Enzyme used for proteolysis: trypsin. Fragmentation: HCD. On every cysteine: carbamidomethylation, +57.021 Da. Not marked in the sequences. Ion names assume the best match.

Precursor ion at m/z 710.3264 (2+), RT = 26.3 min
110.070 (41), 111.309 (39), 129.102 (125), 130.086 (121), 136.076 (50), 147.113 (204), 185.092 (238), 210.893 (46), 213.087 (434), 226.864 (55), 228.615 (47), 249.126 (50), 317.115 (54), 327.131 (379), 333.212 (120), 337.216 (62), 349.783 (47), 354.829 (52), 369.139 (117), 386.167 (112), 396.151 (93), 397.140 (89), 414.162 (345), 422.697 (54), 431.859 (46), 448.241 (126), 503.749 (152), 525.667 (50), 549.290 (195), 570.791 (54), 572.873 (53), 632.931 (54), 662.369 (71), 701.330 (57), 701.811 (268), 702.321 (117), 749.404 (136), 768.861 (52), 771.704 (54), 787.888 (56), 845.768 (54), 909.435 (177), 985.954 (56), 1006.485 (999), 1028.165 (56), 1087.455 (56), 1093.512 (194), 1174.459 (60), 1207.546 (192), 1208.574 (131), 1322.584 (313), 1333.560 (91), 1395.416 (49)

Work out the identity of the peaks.
  129.102 y1-H2O
  130.086 y1-NH3
  147.113 y1
  185.092 a2
  213.087 b2
  327.131 b3
  333.212 y3
  386.167 a4
  396.151 b4-H2O
  397.140 b4-NH3
  414.162 b4
  448.241 y4
  503.749 y9^2
  549.290 y5
  662.369 y6
  701.330 p-H2O^2
  701.811 p-NH3^2
  749.404 y7
  909.435 y8
  1006.485 y9
  1087.455 b10
  1093.512 y10
  1174.459 b11
  1207.546 y11
  1322.584 y12

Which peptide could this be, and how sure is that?
1) PDNSPCSITDSVK - very strong